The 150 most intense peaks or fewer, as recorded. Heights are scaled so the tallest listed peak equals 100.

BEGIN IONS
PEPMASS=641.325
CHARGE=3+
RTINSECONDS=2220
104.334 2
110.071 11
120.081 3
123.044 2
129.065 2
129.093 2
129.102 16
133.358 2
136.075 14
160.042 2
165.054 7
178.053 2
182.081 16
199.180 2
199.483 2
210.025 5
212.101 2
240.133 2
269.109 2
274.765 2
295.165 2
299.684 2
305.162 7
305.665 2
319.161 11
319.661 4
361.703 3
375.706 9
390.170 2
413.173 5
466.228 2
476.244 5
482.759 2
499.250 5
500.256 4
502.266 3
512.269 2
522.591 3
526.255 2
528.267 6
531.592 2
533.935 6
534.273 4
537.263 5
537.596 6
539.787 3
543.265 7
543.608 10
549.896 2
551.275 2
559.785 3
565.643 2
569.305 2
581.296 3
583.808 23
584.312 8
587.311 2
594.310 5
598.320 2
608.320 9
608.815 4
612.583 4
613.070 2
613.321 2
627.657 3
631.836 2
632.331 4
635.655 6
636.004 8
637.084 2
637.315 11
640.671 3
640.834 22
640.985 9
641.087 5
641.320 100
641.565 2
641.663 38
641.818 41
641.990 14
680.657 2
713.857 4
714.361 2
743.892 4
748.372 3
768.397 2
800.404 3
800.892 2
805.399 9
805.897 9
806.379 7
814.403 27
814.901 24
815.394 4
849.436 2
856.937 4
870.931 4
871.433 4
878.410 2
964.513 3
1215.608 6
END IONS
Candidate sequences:
- RTQNHILTNHPNSNIY	confident
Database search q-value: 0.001 | Protein match: E3 ubiquitin-protein ligase UBR4 (UBR4, Q5T4S7) | Position in protein: 3498-3513 | Taxon: Homo sapiens | Observed mass: 1920.953 Da | Stretches of unproven order: R1-H5, L7-N9, P11-N12, S13-N14
Labelled peaks:
imm. H: 110.07
imm. Y: 136.08
y1: 182.08
y2: 295.17
b5(2+): 319.16
b5(2+) 13C: 319.66
b6(2+): 375.71
b9(2+): 539.79
b10(2+): 608.32
p-17(3+): 635.66
b5: 637.32
p(3+): 641.32
b12(2+): 713.86
b12(2+) 13C: 714.36
b13-18(2+): 748.37
b14-18(2+): 805.40
b14-18(2+) 13C: 805.90
b14(2+): 814.40
b14(2+) 13C: 814.90

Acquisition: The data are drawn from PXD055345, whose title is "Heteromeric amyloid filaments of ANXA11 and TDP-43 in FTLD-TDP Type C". Organism: Homo sapiens. Sample conditions: material: prefrontal cortex, sarkosyl-insoluble filament extract; clinical group: FTLD-TDP type C; extract: sarkosyl-insoluble, chymotrypsin digest; fraction: 4. For digestion, chymotrypsin was used. Data were collected with HCD fragmentation on Q Exactive Plus.